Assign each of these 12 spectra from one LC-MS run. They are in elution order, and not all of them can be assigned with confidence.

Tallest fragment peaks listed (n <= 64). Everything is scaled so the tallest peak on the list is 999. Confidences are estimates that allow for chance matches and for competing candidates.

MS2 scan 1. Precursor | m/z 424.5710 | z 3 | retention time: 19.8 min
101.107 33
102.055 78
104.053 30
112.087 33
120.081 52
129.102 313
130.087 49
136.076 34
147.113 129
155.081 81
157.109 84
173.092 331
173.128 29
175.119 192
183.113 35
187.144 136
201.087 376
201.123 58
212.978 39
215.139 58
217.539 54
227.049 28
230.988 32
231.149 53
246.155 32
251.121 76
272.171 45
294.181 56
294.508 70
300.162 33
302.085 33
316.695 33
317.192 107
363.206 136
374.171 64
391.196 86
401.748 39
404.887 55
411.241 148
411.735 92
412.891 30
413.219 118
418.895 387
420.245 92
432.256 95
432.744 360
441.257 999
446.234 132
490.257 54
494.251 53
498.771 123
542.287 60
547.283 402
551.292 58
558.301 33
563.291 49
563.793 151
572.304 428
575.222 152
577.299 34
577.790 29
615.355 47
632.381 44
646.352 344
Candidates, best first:
1) KFDPARERPR [0.85]
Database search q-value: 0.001; Source protein: Protein PRRC2C (Prrc2c, Q3TLH4); Location: 1385-1394; Neutral mass: 1270.691 Da
Labelled peaks: 441.257 is y7^2 | 572.304 is y9^2 | 418.895 is parent-NH3^3 | 432.744 is y7-NH3^2 | 175.119 is y1 | 563.793 is y9-NH3^2 | 411.241 is y3-NH3 | 363.206 is a3 | 498.771 is y8^2 | 432.256 is y7-H2O^2 | 391.196 is b3 | 157.109 is y1-H2O | 102.055 is imm E | 294.508 is y7^3 | 374.171 is b3-NH3 | 490.257 is y8-NH3^2 | 120.081 is imm F | 563.291 is y9-H2O^2 | 272.171 is y2 | 112.087 is imm R-NH3 | 101.107 is a1

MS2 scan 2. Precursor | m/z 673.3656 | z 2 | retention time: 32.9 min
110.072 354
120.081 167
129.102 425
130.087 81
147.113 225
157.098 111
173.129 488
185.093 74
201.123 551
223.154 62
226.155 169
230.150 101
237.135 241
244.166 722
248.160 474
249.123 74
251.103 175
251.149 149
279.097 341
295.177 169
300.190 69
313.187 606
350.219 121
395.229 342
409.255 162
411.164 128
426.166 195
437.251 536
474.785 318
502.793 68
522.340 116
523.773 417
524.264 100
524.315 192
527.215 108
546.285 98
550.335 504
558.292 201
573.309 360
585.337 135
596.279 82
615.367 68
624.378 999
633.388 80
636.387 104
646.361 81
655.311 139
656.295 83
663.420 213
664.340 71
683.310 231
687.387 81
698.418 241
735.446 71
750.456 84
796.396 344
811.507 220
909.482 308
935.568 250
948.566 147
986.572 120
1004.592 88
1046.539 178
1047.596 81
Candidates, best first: unidentified
Neutral mass: 1344.717 Da

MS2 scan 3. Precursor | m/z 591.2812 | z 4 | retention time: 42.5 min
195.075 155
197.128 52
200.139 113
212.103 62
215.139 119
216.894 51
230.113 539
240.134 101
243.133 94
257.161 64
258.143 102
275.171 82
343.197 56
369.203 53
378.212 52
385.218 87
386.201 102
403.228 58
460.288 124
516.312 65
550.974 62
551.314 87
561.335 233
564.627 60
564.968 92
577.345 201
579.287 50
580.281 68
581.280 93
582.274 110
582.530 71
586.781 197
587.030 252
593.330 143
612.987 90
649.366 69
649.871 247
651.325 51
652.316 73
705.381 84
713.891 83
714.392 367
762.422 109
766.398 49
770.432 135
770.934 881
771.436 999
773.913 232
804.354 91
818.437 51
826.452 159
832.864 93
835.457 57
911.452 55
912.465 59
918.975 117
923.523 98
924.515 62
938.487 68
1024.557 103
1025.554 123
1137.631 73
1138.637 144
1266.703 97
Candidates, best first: none found
Neutral mass: 2361.096 Da

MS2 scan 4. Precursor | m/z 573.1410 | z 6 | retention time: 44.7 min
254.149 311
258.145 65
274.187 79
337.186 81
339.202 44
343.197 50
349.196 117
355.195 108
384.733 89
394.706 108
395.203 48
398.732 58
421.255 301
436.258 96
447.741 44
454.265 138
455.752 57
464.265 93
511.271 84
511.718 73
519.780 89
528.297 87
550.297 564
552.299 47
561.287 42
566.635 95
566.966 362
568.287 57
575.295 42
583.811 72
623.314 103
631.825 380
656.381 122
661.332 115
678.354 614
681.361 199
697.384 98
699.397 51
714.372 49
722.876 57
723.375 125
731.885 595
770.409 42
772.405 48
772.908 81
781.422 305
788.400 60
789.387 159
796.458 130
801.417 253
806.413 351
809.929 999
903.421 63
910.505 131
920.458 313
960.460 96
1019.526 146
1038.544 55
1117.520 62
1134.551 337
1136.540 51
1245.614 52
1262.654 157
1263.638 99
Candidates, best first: no confident match
Neutral mass: 3432.802 Da
Several fragments fit a peptide of similar m/z: PGVTVKDVNQQEFVR, charge 3, m/z 572.64; its peaks: 254.149 is b3 | 274.187 is y2 | 355.195 is b4 | 421.255 is y3 | 454.265 is b5 | 550.297 is y4 | 678.354 is y5 | 697.384 is b7 | 796.458 is b8 | 806.413 is y6 | 910.505 is b9 | 920.458 is y7 | 1019.526 is y8 | 1134.551 is y9 | 1262.654 is y10

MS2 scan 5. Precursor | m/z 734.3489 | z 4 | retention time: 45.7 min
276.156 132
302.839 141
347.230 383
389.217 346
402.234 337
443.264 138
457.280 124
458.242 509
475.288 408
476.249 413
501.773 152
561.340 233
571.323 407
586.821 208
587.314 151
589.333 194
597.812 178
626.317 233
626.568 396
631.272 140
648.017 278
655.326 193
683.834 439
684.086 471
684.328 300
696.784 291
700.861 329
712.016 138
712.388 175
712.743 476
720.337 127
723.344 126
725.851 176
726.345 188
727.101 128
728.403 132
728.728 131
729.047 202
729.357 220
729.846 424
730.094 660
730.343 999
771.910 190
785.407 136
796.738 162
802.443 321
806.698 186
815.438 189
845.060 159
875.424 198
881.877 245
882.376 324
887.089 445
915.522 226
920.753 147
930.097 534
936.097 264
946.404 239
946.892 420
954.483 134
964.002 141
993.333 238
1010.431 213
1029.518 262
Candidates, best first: unidentified
Neutral mass: 2933.366 Da

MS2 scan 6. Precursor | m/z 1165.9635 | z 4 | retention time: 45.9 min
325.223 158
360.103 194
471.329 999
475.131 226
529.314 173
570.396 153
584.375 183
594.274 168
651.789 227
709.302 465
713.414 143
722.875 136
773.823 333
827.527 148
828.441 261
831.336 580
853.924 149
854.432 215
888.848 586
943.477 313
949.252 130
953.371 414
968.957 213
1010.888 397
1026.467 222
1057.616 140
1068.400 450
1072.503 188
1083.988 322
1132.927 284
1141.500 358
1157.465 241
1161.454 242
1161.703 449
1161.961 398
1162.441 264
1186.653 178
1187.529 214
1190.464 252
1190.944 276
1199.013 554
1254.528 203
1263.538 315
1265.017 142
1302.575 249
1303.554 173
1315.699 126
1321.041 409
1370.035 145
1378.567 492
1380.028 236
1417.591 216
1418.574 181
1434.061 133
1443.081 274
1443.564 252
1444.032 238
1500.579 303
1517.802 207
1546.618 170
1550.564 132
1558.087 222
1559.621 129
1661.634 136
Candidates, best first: unknown
Neutral mass: 4659.825 Da

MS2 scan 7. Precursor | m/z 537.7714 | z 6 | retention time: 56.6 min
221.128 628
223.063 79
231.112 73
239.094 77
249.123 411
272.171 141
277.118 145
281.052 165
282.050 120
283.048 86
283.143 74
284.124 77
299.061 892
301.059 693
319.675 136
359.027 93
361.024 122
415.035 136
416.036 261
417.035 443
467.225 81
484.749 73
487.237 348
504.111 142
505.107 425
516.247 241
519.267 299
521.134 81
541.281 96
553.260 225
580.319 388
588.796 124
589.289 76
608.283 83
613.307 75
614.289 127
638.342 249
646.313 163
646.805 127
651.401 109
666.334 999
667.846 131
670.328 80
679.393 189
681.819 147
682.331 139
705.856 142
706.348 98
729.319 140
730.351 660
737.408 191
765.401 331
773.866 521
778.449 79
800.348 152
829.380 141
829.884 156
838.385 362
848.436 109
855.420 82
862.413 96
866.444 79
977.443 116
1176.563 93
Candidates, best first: no reliable match
Neutral mass: 3220.585 Da

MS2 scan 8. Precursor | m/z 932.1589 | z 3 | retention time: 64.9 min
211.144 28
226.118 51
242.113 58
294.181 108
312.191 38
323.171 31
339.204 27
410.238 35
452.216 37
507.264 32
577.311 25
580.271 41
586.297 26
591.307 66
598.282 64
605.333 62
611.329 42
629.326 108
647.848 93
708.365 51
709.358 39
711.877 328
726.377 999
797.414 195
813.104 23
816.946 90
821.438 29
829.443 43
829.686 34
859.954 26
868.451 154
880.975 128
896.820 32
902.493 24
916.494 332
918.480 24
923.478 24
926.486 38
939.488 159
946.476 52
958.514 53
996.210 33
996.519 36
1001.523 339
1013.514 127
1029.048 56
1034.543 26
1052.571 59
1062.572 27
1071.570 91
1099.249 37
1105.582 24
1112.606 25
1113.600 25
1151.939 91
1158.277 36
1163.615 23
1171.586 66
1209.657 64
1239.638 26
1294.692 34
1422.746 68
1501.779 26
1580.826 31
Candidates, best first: no confident match
Neutral mass: 2793.455 Da

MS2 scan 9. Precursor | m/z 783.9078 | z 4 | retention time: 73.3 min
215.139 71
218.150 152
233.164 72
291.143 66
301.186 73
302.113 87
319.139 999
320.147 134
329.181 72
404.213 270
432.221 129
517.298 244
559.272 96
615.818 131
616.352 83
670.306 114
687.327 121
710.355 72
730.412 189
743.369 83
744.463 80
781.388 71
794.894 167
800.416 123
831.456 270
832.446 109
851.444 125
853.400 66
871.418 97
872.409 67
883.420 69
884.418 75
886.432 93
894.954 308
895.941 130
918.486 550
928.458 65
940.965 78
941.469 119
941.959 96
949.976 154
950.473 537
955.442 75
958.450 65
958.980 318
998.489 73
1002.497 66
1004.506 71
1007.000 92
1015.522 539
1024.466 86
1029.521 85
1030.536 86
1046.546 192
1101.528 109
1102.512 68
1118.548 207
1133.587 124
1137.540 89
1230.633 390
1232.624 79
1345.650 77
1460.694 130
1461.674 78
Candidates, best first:
1) STTPM[Oxidation]APGVFLTQRRPSVGSQSSQAGQGKR [0.35]
Neutral mass: 3131.602 Da
Labelled peaks: 918.486 is y9 | 831.456 is y8 | 1118.548 is b11 | 1046.546 is y10 | 1133.587 is y11 | 1029.521 is y10-NH3 | 743.369 is b14-H2O^2 | 616.352 is y6

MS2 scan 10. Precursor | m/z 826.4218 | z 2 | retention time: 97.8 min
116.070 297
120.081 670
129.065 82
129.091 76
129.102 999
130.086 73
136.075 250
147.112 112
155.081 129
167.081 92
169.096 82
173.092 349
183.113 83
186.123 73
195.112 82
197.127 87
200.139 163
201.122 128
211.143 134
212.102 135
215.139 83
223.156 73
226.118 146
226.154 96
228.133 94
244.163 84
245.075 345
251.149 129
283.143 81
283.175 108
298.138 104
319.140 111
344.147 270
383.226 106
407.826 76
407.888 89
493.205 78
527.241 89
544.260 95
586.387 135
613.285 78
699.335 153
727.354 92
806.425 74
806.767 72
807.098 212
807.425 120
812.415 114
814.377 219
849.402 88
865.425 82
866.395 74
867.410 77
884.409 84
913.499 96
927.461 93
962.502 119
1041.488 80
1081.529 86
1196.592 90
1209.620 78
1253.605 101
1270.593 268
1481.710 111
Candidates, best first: no reliable match
Neutral mass: 1650.829 Da

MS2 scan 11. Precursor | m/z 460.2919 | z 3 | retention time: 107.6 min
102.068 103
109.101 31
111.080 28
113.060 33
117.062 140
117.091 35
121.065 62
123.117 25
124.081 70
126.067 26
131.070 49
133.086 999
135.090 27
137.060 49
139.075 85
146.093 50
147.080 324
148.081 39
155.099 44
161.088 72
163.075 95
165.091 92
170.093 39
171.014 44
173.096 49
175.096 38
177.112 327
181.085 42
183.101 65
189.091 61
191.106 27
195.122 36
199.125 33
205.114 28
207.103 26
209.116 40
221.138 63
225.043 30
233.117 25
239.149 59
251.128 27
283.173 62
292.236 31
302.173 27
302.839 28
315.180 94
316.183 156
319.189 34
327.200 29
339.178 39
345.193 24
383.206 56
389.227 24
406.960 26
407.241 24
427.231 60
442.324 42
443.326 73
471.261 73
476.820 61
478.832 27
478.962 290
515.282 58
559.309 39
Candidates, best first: no reliable match
Neutral mass: 1377.854 Da

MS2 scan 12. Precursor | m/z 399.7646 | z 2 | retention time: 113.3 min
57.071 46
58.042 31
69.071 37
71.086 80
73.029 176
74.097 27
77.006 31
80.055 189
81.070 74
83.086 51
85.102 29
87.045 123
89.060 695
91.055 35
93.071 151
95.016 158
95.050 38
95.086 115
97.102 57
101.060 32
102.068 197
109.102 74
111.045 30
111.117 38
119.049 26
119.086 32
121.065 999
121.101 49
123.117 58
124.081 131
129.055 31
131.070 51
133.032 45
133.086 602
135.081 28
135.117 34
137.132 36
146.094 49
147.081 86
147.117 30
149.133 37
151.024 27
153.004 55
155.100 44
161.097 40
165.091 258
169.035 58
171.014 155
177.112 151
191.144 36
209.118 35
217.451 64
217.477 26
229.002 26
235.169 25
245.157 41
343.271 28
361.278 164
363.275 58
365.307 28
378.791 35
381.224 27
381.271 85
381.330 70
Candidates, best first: not identified
Neutral mass: 797.515 Da

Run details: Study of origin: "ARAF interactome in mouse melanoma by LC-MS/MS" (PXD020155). The sample is from Mus musculus. The sample: strain: NRAS-mutated mouse melanoma cells; material: cultured melanoma cells; medium: HAM F-12 with 10% fetal bovine serum; extract: anti-ARAF immunoprecipitation, on-bead tryptic digest. The protease used was trypsin. The instrument was Q Exactive HF-X, and the fragmentation method was HCD.